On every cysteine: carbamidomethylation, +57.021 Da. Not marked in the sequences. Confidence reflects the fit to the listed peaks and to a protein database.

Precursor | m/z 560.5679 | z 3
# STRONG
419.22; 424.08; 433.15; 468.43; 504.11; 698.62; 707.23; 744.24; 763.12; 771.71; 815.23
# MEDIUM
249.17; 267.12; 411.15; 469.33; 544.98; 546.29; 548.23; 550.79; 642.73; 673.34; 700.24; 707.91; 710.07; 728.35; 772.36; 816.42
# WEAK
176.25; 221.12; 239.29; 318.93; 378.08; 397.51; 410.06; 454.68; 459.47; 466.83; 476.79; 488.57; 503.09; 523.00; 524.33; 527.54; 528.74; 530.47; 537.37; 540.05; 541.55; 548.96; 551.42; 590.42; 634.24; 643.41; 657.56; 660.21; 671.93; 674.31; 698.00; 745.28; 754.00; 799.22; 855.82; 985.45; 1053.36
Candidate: HEEACTHAADGYYR
Posterior probability: 99%
Formula: C70H98N22O25S | Error: +1.5 ppm | Explained intensity: 52% | Bond coverage: 10 of 13 | Protein match: Tartronate-semialdehyde synthase (C8U37_12138, A0A2T5ICS6) | Position in protein: 47-60 | Measured neutral mass: 1678.682 Da | Residues the ladder does not order: A4-C5, D10-G11, Y13-R14
Peak assignments: 249.17 b2-H2O | 267.12 b2 | 378.08 b3-H2O | 424.08 b7-H2O^2 | 433.15 b7^2 | 476.79 y8^2 | 504.11 b9^2 | 527.54 y9^2 | 590.42 b11^2 | 642.73 y11^2 | 671.93 b12^2 | 673.34 y5 | 674.31 y5+i | 700.24 a6 | 707.23 y12^2 | 728.35 b6 | 744.24 y6 | 745.28 y6+i | 771.71 y13^2 | 815.23 y7 | 816.42 y7+i | 1053.36 y9

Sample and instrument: The sample derives from Trichococcus patagoniensis. The sample: strain: DSM 18806T; material: cells; treatment: growth at 30 °C; extract: French press lysate, in-gel tryptic digest; fraction: gel slice b. Digestion of the proteins employed trypsin. Note that the data were acquired on LTQ Orbitrap with CID fragmentation. The fragment scans are low resolution (about ±0.5 m/z).